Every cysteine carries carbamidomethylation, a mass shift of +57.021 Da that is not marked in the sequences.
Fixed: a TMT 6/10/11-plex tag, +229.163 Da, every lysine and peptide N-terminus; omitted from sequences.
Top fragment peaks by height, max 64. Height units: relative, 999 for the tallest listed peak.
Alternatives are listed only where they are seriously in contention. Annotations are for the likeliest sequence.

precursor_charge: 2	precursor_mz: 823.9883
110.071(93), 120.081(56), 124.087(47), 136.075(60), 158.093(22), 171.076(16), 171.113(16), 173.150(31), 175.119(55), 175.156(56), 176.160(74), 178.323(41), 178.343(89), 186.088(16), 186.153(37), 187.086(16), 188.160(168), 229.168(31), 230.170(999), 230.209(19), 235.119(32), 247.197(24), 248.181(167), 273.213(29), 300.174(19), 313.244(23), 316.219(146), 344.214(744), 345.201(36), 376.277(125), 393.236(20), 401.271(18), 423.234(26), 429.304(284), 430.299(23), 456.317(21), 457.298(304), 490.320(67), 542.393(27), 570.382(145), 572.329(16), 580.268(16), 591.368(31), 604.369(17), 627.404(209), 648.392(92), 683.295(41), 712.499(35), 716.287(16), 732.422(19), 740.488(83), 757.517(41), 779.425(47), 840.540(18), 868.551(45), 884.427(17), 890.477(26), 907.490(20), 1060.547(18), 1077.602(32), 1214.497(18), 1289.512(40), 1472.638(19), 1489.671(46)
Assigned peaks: 171.113 (internal IG); 230.170 (whole tag); 316.219 (a1); 344.214 (b1); 376.277 (y1); 429.304 (a2); 457.298 (b2); 490.320 (y2); 542.393 (a3); 570.382 (b3); 591.368 (y3); 627.404 (b4); 648.392 (y4); 712.499 (a5); 740.488 (b5); 779.425 (y5); 868.551 (b6); 907.490 (y6); 1077.602 (y8)
First choice: NIIGLQMGTNK
Est. probability: 99%
Mods: only the fixed ones
Calculated monoisotopic mass: 1645.9591 Da
Precursor error: +1.8 ppm
Share of listed intensity explained: 67%
Bond coverage: 10 of 10
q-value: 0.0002
From protein: Calponin-1 (CNN1, P51911)
Residues: 162-172
Organism: Homo sapiens
Observed mass: 1645.962 Da

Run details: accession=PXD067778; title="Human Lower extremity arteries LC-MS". Species sampled: Homo sapiens. The study screens proteins in lower extremity arteries from patients with type 2 diabetes and from non-diabetic controls to find therapeutic targets for diabetic vascular complications. Three diabetic and three control artery samples, obtained at amputation, were labelled with a 6-plex TMT and measured together in repeated injections. Experimental condition: material: lower extremity artery. Digestion enzyme: trypsin. Spectra from TripleTOF 5600, fragmentation method HCD.